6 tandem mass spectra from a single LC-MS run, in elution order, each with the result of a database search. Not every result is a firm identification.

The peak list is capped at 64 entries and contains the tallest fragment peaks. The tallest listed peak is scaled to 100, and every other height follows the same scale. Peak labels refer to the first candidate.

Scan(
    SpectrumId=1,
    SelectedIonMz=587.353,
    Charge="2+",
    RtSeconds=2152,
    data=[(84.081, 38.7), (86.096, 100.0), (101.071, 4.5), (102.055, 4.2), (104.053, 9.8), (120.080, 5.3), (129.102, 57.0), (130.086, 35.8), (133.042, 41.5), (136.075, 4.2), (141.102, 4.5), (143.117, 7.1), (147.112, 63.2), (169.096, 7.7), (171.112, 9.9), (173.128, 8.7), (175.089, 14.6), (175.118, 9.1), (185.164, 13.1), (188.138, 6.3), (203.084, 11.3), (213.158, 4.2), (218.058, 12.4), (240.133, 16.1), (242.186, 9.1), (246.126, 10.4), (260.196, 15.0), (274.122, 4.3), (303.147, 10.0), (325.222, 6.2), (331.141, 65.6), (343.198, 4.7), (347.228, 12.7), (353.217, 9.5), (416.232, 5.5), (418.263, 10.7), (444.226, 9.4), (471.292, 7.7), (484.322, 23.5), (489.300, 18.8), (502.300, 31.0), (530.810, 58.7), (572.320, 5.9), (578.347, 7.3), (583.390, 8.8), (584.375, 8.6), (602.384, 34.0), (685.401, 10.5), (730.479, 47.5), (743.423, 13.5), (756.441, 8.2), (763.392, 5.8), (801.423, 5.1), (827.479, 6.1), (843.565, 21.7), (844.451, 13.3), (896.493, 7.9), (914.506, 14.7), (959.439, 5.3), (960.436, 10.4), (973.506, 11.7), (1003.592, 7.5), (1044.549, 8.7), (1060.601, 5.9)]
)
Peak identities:
* 84.081 = Imm-K-NH3
* 86.096 = Imm-L/I
* 129.102 = y1-H2O
* 130.086 = y1-NH3
* 133.042 = Imm-C(cam)
* 143.117 = a2
* 147.112 = y1
* 171.112 = b2
* 218.058 = GC[Carbamidomethyl] internal
* 242.186 = y2-H2O
* 246.126 = C[Carbamidomethyl]I-CO internal
* 260.196 = y2
* 274.122 = C[Carbamidomethyl]I internal
* 303.147 = a3
* 331.141 = b3
* 343.198 = IAAS internal
* 347.228 = y3
* 416.232 = a4
* 418.263 = y4
* 444.226 = b4
* 471.292 = y5-H2O
* 489.300 = y5
* 502.300 = y9 2+
* 530.810 = y10 2+
* 572.320 = b5
* 578.347 = precursor-H2O 2+
* 584.375 = y6-H2O
* 602.384 = y6
* 685.401 = b6
* 730.479 = y7
* 756.441 = b7
* 827.479 = b8
* 843.565 = y8
* 896.493 = b9-H2O
* 914.506 = b9
* 1003.592 = y9
Best candidate: LGC[Carbamidomethyl]IKIAASLK
Match confidence: confident, 99%
Chemical formula: C52H96N14O14S
Bonds covered: 10 of 10

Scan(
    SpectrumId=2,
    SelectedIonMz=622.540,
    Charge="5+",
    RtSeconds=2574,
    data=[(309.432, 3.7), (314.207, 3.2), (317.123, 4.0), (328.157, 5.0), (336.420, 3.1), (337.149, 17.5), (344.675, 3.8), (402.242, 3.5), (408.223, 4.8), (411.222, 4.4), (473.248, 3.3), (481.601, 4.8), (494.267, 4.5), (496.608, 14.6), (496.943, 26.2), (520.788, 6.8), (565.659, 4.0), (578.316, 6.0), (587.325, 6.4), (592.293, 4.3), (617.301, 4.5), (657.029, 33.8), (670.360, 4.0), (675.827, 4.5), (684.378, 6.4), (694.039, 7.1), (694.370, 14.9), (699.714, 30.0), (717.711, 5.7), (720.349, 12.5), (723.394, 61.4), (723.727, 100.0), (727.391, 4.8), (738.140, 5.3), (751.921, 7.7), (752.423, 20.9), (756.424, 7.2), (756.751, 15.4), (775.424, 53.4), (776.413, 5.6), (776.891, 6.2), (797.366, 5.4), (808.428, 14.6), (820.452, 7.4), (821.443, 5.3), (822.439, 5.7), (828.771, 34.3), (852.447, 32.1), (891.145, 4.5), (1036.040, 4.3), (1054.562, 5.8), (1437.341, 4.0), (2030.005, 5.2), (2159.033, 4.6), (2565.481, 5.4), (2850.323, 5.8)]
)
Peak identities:
* 328.157 = b4
* 402.242 = y3
* 657.029 = y17 3+
* 699.714 = y18 3+
* 723.394 = y19 3+
* 723.727 = y19 3+ iso1
* 756.424 = y20 3+
* 775.424 = y21 3+
* 828.771 = y22 3+
* 852.447 = y23 3+
Best candidate: AAQGLLAC[Carbamidomethyl]GVAQGALRSNYVLKGHRDVQR
Match confidence: fairly confident, 90%
Chemical formula: C132H222N46O39S
Bonds covered: 9 of 28

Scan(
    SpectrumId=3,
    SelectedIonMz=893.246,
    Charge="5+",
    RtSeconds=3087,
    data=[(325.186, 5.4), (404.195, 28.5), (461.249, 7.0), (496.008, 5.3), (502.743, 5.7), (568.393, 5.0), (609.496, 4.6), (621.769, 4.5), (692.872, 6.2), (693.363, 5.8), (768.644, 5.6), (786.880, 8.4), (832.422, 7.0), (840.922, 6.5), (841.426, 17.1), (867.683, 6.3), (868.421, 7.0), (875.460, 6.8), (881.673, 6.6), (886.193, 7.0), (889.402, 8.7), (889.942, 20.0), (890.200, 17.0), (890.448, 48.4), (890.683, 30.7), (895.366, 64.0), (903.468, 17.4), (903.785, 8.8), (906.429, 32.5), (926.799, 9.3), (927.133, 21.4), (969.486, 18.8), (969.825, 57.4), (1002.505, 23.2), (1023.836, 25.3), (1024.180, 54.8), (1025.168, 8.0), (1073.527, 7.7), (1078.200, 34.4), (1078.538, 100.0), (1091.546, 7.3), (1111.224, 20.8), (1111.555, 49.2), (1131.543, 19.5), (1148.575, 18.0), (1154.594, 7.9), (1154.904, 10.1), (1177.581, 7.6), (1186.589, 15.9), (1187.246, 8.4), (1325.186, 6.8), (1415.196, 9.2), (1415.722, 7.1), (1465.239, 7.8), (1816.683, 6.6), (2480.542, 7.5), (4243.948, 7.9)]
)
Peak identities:
* 325.186 = PQV internal
* 404.195 = y3
* 461.249 = b4
* 889.402 = b8-NH3
* 906.429 = b8
* 926.799 = y24 3+
* 927.133 = y24 3+ iso1
* 969.486 = y25 3+
* 969.825 = y25 3+ iso1
* 1023.836 = y26 3+
* 1078.200 = y27 3+
* 1078.538 = y27 3+ iso1
* 1111.224 = y28 3+
* 1111.555 = y28 3+ iso1
* 1131.543 = b10
* 1177.581 = b20-H2O 2+
* 1186.589 = b20 2+
Best candidate: ANKFTETNPQVYYQASLRPYGVTVYHSLRQPYATNPC[Carbamidomethyl]K
Match confidence: tentative, 60%
Could also be: other, tentative, 40%

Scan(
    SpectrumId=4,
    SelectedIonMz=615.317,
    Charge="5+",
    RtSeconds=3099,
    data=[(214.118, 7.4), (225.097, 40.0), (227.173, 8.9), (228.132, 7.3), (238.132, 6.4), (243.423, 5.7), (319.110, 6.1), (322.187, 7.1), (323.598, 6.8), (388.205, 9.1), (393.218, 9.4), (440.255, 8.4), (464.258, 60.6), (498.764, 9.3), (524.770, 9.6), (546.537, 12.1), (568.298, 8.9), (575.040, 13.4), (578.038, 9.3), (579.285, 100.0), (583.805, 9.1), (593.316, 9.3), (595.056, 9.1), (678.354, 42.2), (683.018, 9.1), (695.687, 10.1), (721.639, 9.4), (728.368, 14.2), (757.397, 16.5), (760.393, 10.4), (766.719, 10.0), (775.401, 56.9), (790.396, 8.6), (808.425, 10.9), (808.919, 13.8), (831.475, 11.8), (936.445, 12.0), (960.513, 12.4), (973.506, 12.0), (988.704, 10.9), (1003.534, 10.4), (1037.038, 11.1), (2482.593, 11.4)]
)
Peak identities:
* 225.097 = b2
* 227.173 = LI internal
* 322.187 = y2
* 388.205 = y7 2+
* 393.218 = y3
* 464.258 = y4
* 579.285 = y5
* 678.354 = y6
* 757.397 = y7-H2O
* 760.393 = b12-H2O 2+
* 775.401 = y7
Best candidate: SHKWDRELISERWKNFPSPVDAAFR with an M+1 precursor
Match confidence: tentative, 45%
Could also be: SHKWDRELISERWKN[Deamidated]FPSPVDAAFR, tentative, 45%
The extra dalton could be deamidation or an isotope peak.

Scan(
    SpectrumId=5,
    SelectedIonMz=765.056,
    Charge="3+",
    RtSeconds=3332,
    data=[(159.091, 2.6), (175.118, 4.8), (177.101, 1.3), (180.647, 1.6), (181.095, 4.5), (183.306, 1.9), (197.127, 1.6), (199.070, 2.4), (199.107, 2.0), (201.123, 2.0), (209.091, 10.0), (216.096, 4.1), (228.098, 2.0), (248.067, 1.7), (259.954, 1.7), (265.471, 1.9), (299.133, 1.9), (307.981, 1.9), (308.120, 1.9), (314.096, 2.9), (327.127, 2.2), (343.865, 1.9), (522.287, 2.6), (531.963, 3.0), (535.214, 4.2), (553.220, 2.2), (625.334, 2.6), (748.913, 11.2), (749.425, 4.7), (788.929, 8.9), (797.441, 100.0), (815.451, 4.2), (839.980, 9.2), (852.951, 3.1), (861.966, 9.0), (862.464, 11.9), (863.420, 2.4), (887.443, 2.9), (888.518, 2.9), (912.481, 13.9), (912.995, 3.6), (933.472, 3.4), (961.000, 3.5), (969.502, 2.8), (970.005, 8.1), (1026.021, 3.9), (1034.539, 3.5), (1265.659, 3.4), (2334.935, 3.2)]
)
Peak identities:
* 159.091 = Imm-W
* 175.118 = y1
* 199.107 = a2
* 201.123 = TV internal
* 209.091 = b2-H2O
* 216.096 = NT internal
* 553.220 = b5-H2O
* 748.913 = y12 2+
* 788.929 = y13-NH3 2+
* 797.441 = y13 2+
* 815.451 = y6
* 852.951 = y14-H2O 2+
* 861.966 = y14 2+
* 862.464 = y14 2+ iso1
* 912.481 = y15 2+
* 961.000 = y16-NH3 2+
* 969.502 = y16 2+
Best candidate: EPENTEPPTVIRDNINWLR
Match confidence: fairly confident, 90%
Chemical formula: C100H157N29O33
Bonds covered: 7 of 18

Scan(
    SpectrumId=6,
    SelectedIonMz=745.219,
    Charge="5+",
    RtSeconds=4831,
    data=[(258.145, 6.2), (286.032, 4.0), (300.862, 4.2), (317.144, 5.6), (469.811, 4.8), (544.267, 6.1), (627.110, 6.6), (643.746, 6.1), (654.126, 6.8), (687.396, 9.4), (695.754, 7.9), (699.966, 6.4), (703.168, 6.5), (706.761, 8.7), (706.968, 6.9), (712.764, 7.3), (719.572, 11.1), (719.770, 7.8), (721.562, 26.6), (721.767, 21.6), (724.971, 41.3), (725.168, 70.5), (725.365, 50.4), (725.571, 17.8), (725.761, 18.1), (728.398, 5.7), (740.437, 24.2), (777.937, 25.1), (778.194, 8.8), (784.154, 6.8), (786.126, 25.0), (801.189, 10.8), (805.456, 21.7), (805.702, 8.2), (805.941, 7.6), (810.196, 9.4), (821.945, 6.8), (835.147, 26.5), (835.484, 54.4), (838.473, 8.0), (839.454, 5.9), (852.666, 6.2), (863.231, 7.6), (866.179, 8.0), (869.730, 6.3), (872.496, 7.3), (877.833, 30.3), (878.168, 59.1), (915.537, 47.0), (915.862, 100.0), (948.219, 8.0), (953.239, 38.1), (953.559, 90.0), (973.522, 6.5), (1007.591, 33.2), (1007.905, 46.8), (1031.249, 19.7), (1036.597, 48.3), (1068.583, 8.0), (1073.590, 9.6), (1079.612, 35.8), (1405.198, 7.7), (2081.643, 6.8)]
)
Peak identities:
* 258.145 = SGL internal
* 317.144 = b3
* 740.437 = y19 3+
* 786.126 = y20 3+
* 835.147 = y21 3+
* 835.484 = y21 3+ iso1
* 877.833 = y22 3+
* 878.168 = y22 3+ iso1
* 915.537 = y23 3+
* 953.239 = y24 3+
* 1007.591 = y25 3+
* 1036.597 = y26 3+
Best candidate: TQSGLQSYLLQFHGLVRLVHQERTLAFPLTIR
Match confidence: fairly confident, 90%
Chemical formula: C170H273N49O45
Bonds covered: 9 of 31

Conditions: The sample comes from Homo sapiens. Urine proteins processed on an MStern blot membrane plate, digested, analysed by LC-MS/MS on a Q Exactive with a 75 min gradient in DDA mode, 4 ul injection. Conditions of this sample: material: urine; method: MStern blot, Q Exactive, 75 min gradient, DDA. Proteolysis was carried out with trypsin. Dissociation method: HCD.